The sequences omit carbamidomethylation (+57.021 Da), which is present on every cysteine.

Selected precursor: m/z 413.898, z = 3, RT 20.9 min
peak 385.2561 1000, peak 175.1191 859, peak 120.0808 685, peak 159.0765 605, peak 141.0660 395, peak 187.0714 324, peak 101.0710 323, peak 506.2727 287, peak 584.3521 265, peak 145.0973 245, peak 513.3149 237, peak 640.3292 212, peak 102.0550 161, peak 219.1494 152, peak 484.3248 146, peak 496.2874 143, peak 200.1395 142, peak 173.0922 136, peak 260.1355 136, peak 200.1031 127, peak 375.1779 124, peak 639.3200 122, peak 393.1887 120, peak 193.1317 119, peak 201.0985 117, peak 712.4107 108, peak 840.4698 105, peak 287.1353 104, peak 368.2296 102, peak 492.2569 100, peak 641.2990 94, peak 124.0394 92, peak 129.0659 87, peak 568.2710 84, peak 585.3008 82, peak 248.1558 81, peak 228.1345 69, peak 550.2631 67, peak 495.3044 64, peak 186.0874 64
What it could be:
* TANLGAGAAQPLR [99%]
Molecular formula: C52H90N18O17
Monoisotopic mass: 1238.6731 Da
Backbone bonds with an ion: 9 of 12
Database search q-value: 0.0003
Protein: Apolipoprotein E (Apoe, P08226)
Organism: Mus musculus
Observed mass: 1238.672 Da
Order not fixed by the main ion series: T1-A2, G5-A6, P11-L12
Assignments:
peak 385.2561 1000 y3, peak 175.1191 859 y1, peak 120.0808 685 none, peak 159.0765 605 none, peak 141.0660 395 none, peak 187.0714 324 none, peak 101.0710 323 immonium Q, peak 506.2727 287 none, peak 584.3521 265 y5, peak 145.0973 245 a2, peak 513.3149 237 y4, peak 640.3292 212 none, peak 102.0550 161 none, peak 219.1494 152 none, peak 484.3248 146 none, peak 496.2874 143 y4-NH3, peak 200.1395 142 NL-CO internal, peak 173.0922 136 b2, peak 260.1355 136 none, peak 200.1031 127 AQ internal, peak 375.1779 124 none, peak 639.3200 122 none, peak 393.1887 120 none, peak 193.1317 119 y3^2, peak 201.0985 117 none, peak 712.4107 108 y7, peak 840.4698 105 y9, peak 287.1353 104 b3, peak 368.2296 102 y3-NH3, peak 492.2569 100 none, peak 641.2990 94 none, peak 124.0394 92 none, peak 129.0659 87 GA internal, peak 568.2710 84 b7-NH3, peak 585.3008 82 b7, peak 248.1558 81 none, peak 228.1345 69 NL internal, peak 550.2631 67 none, peak 495.3044 64 y4-H2O, peak 186.0874 64 AN internal

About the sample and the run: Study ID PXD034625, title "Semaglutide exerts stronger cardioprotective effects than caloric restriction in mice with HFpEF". Sample origin: Mus musculus. The sample: material: blood plasma. Proteolytic enzyme: trypsin. Acquired with HCD fragmentation.